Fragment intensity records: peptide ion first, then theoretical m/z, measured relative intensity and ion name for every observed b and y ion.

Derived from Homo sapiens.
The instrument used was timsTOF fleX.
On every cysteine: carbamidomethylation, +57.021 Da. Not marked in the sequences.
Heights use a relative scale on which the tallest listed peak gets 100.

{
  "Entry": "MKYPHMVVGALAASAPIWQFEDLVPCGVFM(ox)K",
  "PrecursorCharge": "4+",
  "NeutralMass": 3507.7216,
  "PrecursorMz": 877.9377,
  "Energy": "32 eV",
  "x": [427.699, 557.780, 597.307, 614.323, 649.841, 685.360, 729.344, 757.337, 764.394, 788.358, 793.373, 812.921, 854.390, 887.427, 953.458, 962.502, 991.481, 1070.516, 1100.066, 1114.554, 1222.100, 1278.643, 1310.612, 1328.177, 1457.680],
  "i": [100.0, 53.1, 22.4, 47.6, 81.8, 30.8, 37.8, 6.3, 58.1, 53.9, 56.0, 44.8, 55.2, 24.5, 37.1, 6.3, 34.3, 30.8, 41.3, 18.2, 62.9, 62.9, 18.9, 35.7, 29.4],
  "ann": ["y7++", "b10++", "y5+", "b11++", "b12++", "b13++", "y12++", "y6+", "b15++", "b6+", "y13++", "b16++", "y7+", "b7+", "y8+", "b18++", "y16++", "y18++", "b20++", "b10+", "b22++", "b23++", "y11+", "b24++", "y12+"]
}

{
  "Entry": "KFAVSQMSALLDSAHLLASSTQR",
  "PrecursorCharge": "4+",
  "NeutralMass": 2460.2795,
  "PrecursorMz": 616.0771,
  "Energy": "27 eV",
  "x": [578.289, 585.815, 643.328, 649.326, 661.367, 699.870, 756.412, 762.410, 791.931, 793.903, 835.447, 875.495, 906.987, 950.476, 1008.513, 1012.553, 1063.560],
  "i": [70.7, 100.0, 53.2, 70.7, 60.5, 68.8, 25.7, 53.2, 49.5, 47.7, 66.1, 28.4, 71.6, 30.3, 66.1, 36.7, 10.1],
  "ann": ["y5+", "y11++", "y12++", "y6+", "b6+", "y13++", "y14++", "y7+", "y15++", "b15++", "y16++", "y8+", "b17++", "b9+", "y19++", "y9+", "b10+"]
}

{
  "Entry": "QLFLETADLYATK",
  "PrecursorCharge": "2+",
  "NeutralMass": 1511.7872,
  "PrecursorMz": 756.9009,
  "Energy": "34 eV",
  "x": [389.218, 482.261, 502.302, 595.345, 631.345, 710.372, 732.393, 781.409, 882.457, 1011.499, 1031.541, 1124.583, 1271.652],
  "i": [69.7, 60.7, 39.3, 61.8, 52.8, 52.8, 100.0, 56.2, 44.9, 61.8, 33.7, 50.6, 74.2],
  "ann": ["b3+", "y4+", "b4+", "y5+", "b5+", "y6+", "b6+", "y7+", "y8+", "y9+", "b9+", "y10+", "y11+"]
}

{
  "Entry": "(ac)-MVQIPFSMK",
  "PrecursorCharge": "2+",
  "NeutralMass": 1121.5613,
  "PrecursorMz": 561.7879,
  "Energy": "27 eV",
  "x": [365.185, 609.307, 722.391, 845.423, 850.449],
  "i": [67.4, 43.5, 100.0, 90.2, 53.3],
  "ann": ["y3+", "y5+", "y6+", "b7+", "y7+"]
}

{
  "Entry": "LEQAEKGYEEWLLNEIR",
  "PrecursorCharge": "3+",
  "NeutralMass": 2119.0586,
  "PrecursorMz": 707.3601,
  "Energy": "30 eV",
  "x": [442.230, 472.272, 531.289, 601.314, 644.373, 682.312, 738.854, 757.457, 795.396, 839.925, 875.444, 916.939, 919.452, 939.473, 943.536, 1003.995, 1048.495, 1072.579, 1177.537, 1421.706],
  "i": [43.8, 70.2, 44.7, 43.8, 100.0, 44.7, 64.9, 44.7, 86.9, 64.9, 84.2, 51.8, 27.2, 40.4, 42.1, 49.1, 40.4, 46.5, 41.2, 20.2],
  "ann": ["b4+", "y7++", "y4+", "y9++", "y5+", "b11++", "b12++", "y6+", "b13++", "y13++", "y14++", "b15++", "b8+", "y15++", "y7+", "y16++", "b9+", "y8+", "b10+", "y11+"]
}

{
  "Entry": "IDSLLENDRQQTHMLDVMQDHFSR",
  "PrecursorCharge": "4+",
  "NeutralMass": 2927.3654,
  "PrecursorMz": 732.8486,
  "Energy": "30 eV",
  "x": [429.234, 542.318, 546.278, 624.296, 661.305, 689.816, 707.352, 789.364, 808.869, 920.404, 955.457, 1004.991, 1019.473, 1056.532, 1072.492, 1134.500, 1247.584],
  "i": [60.4, 90.7, 26.7, 98.8, 50.0, 100.0, 76.8, 47.7, 52.3, 31.4, 64.0, 93.0, 29.1, 76.8, 46.5, 46.5, 10.5],
  "ann": ["b4+", "b5+", "y4+", "y10++", "y5+", "y11++", "b12++", "y6+", "y13++", "y7+", "b16++", "b17++", "y8+", "b9+", "y17++", "y9+", "y10+"]
}

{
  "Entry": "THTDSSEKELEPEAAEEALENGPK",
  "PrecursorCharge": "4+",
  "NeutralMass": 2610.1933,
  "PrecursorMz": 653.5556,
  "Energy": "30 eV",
  "x": [415.230, 544.273, 629.283, 629.302, 657.357, 728.394, 742.331, 742.349, 777.850, 813.368, 857.436, 877.889, 942.411, 986.479, 1057.516, 1128.553, 1257.559],
  "i": [35.5, 26.3, 59.2, 67.1, 16.4, 71.7, 57.9, 100.0, 25.0, 52.6, 17.1, 17.8, 39.5, 23.7, 12.5, 6.6, 33.5],
  "ann": ["y4+", "y5+", "b11++", "y12++", "y6+", "y7+", "b13++", "y14++", "b14++", "b15++", "y8+", "b16++", "b17++", "y9+", "y10+", "y11+", "b11+"]
}

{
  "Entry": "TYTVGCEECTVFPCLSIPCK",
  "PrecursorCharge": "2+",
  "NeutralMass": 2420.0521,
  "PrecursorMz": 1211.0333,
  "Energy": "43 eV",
  "x": [307.143, 404.196, 465.234, 517.280, 604.312, 682.286, 717.396, 811.329, 974.480, 1121.548, 1300.518, 1447.587, 1481.695],
  "i": [60.7, 69.6, 49.4, 82.3, 64.6, 11.4, 81.0, 34.2, 79.7, 25.3, 100.0, 51.9, 25.3],
  "ann": ["y2+", "y3+", "b4+", "y4+", "y5+", "b6+", "y6+", "b7+", "y8+", "y9+", "b11+", "b12+", "y12+"]
}

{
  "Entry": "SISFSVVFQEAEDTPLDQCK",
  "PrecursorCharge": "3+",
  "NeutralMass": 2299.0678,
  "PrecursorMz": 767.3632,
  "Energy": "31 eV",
  "x": [435.202, 550.229, 621.324, 717.314, 720.393, 760.366, 861.413, 933.433, 976.440, 1050.483, 1105.483, 1124.562, 1176.520, 1324.642],
  "i": [57.7, 34.1, 82.4, 88.2, 78.8, 55.3, 62.4, 100.0, 42.4, 35.3, 55.3, 67.0, 40.0, 30.6],
  "ann": ["y3+", "y4+", "b6+", "y12++", "b7+", "y6+", "y7+", "y16++", "y8+", "y18++", "y9+", "b10+", "y10+", "b12+"]
}

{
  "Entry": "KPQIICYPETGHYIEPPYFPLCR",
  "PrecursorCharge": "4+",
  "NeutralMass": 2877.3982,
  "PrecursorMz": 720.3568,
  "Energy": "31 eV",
  "x": [273.147, 452.241, 476.739, 525.266, 545.286, 615.813, 644.324, 692.355, 740.412, 855.418, 903.476, 915.448, 952.471, 963.975, 988.472, 1012.501, 1070.004, 1094.033, 1178.566],
  "i": [59.6, 71.9, 78.7, 96.6, 75.3, 100.0, 92.1, 34.8, 68.6, 70.8, 10.1, 88.8, 11.2, 94.4, 64.1, 22.5, 65.2, 59.6, 24.7],
  "ann": ["y4++", "b7++", "y7++", "y8++", "y4+", "b10++", "b11++", "y5+", "b6+", "y6+", "b7+", "b15++", "y7+", "b16++", "y16++", "b17++", "y17++", "b18++", "y9+"]
}

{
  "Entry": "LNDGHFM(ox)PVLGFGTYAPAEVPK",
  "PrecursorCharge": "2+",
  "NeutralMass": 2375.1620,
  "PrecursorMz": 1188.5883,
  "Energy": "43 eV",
  "x": [244.166, 640.366, 684.310, 711.404, 831.345, 1179.604, 1236.626],
  "i": [38.2, 94.5, 78.2, 16.4, 32.7, 100.0, 100.0],
  "ann": ["y2+", "y6+", "b6+", "y7+", "b7+", "y11+", "y12+"]
}

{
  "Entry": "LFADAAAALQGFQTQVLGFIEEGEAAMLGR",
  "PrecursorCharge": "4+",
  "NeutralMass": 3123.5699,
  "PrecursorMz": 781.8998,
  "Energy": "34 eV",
  "x": [345.224, 447.224, 467.227, 476.265, 531.748, 547.302, 588.290, 589.298, 618.339, 660.335, 690.335, 731.372, 747.382, 804.403, 844.456, 910.964, 933.446, 972.515, 1029.536, 1062.488, 1379.662, 1432.716, 1492.746],
  "i": [72.4, 46.7, 41.9, 63.8, 100.0, 23.8, 54.3, 21.9, 53.3, 45.7, 41.9, 43.8, 65.7, 75.2, 43.8, 97.1, 60.9, 44.8, 27.6, 62.8, 54.3, 35.2, 59.0],
  "ann": ["y3+", "b4+", "y9++", "y4+", "y10++", "y5+", "y11++", "b6+", "y6+", "b7+", "y13++", "b8+", "y7+", "y8+", "b9+", "y17++", "y9+", "b10+", "b11+", "y10+", "y13+", "y28++", "y14+"]
}